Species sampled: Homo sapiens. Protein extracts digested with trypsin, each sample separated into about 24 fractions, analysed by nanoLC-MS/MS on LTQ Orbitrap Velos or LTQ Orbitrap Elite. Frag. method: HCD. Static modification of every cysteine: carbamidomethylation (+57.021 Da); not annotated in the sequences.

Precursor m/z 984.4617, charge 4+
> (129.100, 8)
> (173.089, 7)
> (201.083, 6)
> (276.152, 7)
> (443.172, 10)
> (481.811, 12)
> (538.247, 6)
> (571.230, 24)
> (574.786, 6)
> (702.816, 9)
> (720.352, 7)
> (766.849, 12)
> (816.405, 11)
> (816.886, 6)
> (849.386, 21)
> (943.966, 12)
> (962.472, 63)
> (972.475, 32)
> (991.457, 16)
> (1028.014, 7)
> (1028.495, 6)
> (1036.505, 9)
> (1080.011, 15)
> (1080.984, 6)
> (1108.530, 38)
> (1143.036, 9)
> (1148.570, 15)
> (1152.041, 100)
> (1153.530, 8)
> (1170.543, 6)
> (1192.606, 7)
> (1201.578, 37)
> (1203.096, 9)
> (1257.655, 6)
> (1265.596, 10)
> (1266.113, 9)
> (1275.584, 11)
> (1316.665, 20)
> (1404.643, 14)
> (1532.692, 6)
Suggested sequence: AEYEKVELPSEEQVSGSQGPSEEKPAPLATEVFDEK picked at isotope +1 (90%)
Modifications: none | Molecular formula: C171H265N41O65 | Monoisotopic mass: 3932.8691 Da | Backbone bonds with an ion: 17 of 35
Assigned peaks:
m/z 129.100: y1-H2O
m/z 173.089: a2
m/z 201.083: b2
m/z 276.152: y2
m/z 443.172: int. PSEE
m/z 538.247: y4
m/z 571.230: int. PSEEQ
m/z 574.786: y10(2+)
m/z 702.816: b12(2+)
m/z 720.352: b6
m/z 766.849: b13(2+)
m/z 849.386: b7
m/z 943.966: y17(2+)
m/z 962.472: b8
m/z 972.475: y18(2+)
m/z 991.457: y28(3+)
m/z 1036.505: y19(2+)
m/z 1080.011: y20(2+)
m/z 1108.530: y21(2+)
m/z 1143.036: y22-H2O(2+)
m/z 1148.570: y10
m/z 1152.041: y22(2+)
m/z 1201.578: y23(2+)
m/z 1265.596: y24(2+)
m/z 1275.584: b11
m/z 1316.665: y12
m/z 1404.643: b12
m/z 1532.692: b13